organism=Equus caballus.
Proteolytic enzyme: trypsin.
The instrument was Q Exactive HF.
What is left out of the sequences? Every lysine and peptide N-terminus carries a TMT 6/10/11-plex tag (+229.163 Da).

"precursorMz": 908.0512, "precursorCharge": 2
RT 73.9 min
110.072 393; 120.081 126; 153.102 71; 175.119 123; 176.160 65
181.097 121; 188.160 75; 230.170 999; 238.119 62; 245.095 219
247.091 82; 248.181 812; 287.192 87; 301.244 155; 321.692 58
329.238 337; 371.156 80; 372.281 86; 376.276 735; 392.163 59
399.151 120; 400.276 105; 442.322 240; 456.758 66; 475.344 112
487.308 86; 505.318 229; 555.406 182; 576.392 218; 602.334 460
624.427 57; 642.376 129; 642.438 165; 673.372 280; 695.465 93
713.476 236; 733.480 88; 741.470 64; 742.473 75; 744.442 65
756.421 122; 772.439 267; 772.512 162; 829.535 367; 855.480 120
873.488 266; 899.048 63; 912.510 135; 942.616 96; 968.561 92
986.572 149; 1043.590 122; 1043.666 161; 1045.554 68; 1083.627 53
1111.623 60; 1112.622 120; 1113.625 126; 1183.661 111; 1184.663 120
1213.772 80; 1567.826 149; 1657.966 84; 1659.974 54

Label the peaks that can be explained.
230.17: cleaved tag, 287.19: b1, 372.28: a2, 376.28: y1, 400.28: b2, 475.34: y2, 487.31: b3, 576.39: y3, 602.33: b4, 673.37: b5, 744.44: a6, 772.44: b6, 772.51: y5, 829.54: y6, 855.48: b7-18, 873.49: b7, 899.05: parent-18^2, 942.62: y7, 968.56: b8-18, 986.57: b8, 1043.59: b9, 1043.67: y8, 1213.77: y10

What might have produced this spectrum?
1. GLSDAVTIGPVTVK | almost certain, 99%

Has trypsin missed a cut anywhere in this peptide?
Zero.

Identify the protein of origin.
Titin (TTN, A0A5F5PKC5), residues 28432 to 28445.

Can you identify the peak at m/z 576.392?
m/z 576.392 is y3: the last 3 residues (TVK), charge 1+.

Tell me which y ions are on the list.
y1, y2, y3, y5, y6, y7, y8 and y10.